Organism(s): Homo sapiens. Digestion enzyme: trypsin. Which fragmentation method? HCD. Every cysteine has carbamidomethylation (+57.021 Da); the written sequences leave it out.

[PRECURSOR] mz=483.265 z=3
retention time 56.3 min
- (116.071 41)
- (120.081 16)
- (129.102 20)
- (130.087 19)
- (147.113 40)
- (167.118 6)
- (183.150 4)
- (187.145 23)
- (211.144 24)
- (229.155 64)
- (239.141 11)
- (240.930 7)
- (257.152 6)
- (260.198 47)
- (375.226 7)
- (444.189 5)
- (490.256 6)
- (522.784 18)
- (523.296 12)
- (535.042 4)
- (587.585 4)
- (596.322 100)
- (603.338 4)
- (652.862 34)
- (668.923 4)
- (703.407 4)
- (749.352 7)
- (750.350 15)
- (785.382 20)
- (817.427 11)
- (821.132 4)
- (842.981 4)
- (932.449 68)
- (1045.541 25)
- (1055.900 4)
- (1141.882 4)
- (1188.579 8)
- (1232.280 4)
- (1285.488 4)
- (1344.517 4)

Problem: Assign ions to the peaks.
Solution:
- 116.071: a1+
- 120.081: imm. F
- 129.102: y1-H2O+
- 130.087: y1-NH3+
- 147.113: y1+
- 229.155: a2+
- 239.141: b2-H2O+
- 257.152: b2+
- 260.198: y2+
- 375.226: y3+
- 490.256: y4+
- 522.784: y9++
- 596.322: y10++
- 603.338: y5+
- 652.862: y11++
- 1188.579: b10+

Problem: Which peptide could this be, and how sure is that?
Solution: [+42.0106]-TLFGRDLLDDLK (confidence 99%)

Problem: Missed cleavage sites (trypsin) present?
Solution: 1 skipped, after R5.